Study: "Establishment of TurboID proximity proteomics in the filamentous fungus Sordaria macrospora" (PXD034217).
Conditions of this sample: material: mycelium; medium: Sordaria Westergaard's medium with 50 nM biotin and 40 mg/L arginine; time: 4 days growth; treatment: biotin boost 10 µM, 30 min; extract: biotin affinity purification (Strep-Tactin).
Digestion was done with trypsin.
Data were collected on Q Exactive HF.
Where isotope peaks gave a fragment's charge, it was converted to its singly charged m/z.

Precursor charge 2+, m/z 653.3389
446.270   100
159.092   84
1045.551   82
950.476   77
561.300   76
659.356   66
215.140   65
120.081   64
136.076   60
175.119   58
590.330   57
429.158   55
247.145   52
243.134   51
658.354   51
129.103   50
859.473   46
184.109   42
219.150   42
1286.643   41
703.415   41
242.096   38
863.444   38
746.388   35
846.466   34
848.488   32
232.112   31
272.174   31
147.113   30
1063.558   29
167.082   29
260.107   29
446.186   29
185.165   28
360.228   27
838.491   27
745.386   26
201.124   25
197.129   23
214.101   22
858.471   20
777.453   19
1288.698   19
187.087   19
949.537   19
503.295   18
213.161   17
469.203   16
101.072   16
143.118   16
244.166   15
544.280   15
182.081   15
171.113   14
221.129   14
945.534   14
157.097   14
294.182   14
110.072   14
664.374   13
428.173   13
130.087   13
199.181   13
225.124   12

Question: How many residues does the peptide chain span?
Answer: 12 amino acid residues.

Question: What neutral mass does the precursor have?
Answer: Mass (neutral) 1304.663 Da, computed as (m/z − 1.00728) × 2.

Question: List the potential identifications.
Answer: ELLSC[+57.0215]LSSAGIR
Probability correct: 0.90

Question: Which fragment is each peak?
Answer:
- 175.119: y1
- 215.140: a2
- 225.124: b2-H2O
- 243.134: b2
- 503.295: y5
- 590.330: y6
- 703.415: y7
- 863.444: y8
- 950.476: y9
- 1045.551: y10-H2O
- 1063.558: y10

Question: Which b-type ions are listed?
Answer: b2.

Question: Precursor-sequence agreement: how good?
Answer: Theory gives m/z 653.3452; the error is then -9.6 ppm.

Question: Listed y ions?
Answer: y1, y5, y6, y7, y8, y9 and y10.

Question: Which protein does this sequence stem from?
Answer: hydroxymethylglutaryl-CoA lyase (SMACR_04155, A0A8S8ZMD5), residues 284 to 295.